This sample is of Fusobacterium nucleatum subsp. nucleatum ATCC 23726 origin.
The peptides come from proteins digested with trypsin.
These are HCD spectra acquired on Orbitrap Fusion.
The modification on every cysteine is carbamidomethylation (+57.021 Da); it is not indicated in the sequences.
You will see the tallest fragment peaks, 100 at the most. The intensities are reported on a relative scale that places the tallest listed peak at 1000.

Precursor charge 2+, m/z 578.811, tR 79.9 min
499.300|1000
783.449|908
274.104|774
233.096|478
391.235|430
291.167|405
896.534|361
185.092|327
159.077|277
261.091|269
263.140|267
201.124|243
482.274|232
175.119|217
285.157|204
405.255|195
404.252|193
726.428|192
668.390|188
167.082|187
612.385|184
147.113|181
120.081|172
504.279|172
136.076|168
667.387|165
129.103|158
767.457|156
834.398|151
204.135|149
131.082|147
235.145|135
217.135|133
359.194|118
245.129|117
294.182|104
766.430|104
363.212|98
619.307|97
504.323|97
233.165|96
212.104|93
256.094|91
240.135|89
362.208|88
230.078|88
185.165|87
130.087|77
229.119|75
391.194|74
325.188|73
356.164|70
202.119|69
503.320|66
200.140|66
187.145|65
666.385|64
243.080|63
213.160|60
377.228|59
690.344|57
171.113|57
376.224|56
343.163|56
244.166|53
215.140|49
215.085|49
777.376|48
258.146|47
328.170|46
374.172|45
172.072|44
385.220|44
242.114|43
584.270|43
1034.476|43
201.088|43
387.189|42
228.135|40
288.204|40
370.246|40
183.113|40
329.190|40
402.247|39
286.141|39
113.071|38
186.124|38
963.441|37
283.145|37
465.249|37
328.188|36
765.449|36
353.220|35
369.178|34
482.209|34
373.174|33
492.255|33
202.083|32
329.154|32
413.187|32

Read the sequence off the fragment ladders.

With a charge of 2+, the precursor at m/z 578.811 amounts to 1155.607 Da as a neutral molecule.

y series, reading in from the C-terminus, initial value water plus a proton (19.018):
y1 175.119: +156.101 = R
y2 288.204: +113.085 = L/I
y3 402.247: +114.043 = N
y4 499.300: +97.053 = P
y5 612.385: +113.085 = L/I
y6 726.428: +114.043 = N
y7 783.449: +57.021 = G
y8 896.534: +113.085 = L/I
Going from the last y ion to the whole peptide (MH+): 260.08 = maybe E + M; order not shown

b series, N-terminal residue first, counted from a proton (1.007):
b2 261.091: +260.084 = maybe E + M; order not shown
b3 374.172: +113.081 = L/I

Reading, N- to C-terminus: {260.084}LGNLPNLR (unresolved stretches are given as masses). Leu and Ile weigh the same, so both are written L.

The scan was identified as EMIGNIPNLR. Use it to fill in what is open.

The gap of 260.084 is EM, calculated 260.083.
Peptide mass: 1155.607 Da (calculated).

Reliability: 99%
Identified fragments: 175.119 [y1] | 288.204 [y2] | 402.247 [y3] | 499.300 [y4] | 612.385 [y5] | 726.428 [y6] | 783.449 [y7] | 896.534 [y8] | 261.091 [b2] | 374.172 [b3] | 385.220 [y3-NH3] | 482.274 [y4-NH3] | 766.430 [y7-NH3] | 243.080 [b2-H2O] | 356.164 [b3-H2O] | 413.187 [b4-H2O] | 233.096 [a2] | 285.157 [internal IGN] | 325.188 [internal NIP]
Probably co-isolated: NDITSAVAEGSADISER (3+), giving 230.078 [b2] | 343.163 [b3] | 391.194 [y3] | 504.279 [y4] | 619.307 [y5] | 690.344 [y6] | 777.376 [y7] | 834.398 [y8] | 963.441 [y9] | 1034.476 [y10]